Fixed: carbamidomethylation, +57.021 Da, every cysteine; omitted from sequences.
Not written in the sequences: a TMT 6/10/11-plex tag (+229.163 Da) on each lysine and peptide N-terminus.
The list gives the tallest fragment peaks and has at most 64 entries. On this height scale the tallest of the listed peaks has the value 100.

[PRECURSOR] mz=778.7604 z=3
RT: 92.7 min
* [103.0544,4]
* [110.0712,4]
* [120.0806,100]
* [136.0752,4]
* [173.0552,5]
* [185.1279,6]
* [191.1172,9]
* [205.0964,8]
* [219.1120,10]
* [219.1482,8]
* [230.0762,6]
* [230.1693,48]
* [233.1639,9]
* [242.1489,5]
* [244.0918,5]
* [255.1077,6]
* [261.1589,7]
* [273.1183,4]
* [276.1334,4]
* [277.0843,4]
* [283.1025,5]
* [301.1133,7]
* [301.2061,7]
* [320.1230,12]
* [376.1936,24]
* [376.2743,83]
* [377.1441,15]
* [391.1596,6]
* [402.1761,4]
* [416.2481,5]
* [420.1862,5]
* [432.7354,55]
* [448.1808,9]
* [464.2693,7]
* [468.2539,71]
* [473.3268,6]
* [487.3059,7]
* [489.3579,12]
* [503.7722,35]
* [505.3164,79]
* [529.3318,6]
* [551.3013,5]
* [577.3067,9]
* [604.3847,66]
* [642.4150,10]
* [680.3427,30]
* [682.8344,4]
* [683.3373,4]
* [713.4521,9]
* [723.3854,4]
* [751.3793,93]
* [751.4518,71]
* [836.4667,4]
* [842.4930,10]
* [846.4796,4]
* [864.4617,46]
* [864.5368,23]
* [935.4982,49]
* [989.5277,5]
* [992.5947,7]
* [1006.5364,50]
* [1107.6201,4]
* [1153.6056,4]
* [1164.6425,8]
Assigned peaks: y1+ at 376.2743; intact tag at 230.1693; y2+ at 489.3579; b5+ at 842.4930; b3+ at 642.4150; b4+ at 713.4521; b2+ at 529.3318; b6+ at 989.5277; b1+ at 416.2481; y5+ at 846.4796
Top hit: WLLAEM(+15.99)LGDLTDNQLK
Estimated confidence: 90%
Mods: oxidation on M6
Formula: C99[13C]8H174N22[15N]2O31S
Calculated monoisotopic mass: 2333.2707 Da
Error: -4.8 ppm
Explained intensity: 16%
Backbone bonds with an ion: 9 of 15
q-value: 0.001
Protein: Eukaryotic translation initiation factor 3 subunit K (Eif3k, Q9DBZ5)
Residues: 156-171
Protein's organism: Mus musculus
Observed mass: 2333.259 Da

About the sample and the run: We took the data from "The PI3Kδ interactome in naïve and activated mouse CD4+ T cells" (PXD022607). The sample analysed here came from Mus musculus. Recorded for this sample: material: CD4+ T cell blasts; extract: streptavidin affinity purification; mixed: p110δ-AviTag vs control pull-down, unstimulated vs TCR-stimulated. Proteins were cut into peptides with trypsin. For these measurements the instrument was Q Exactive Plus and fragmentation was done by HCD.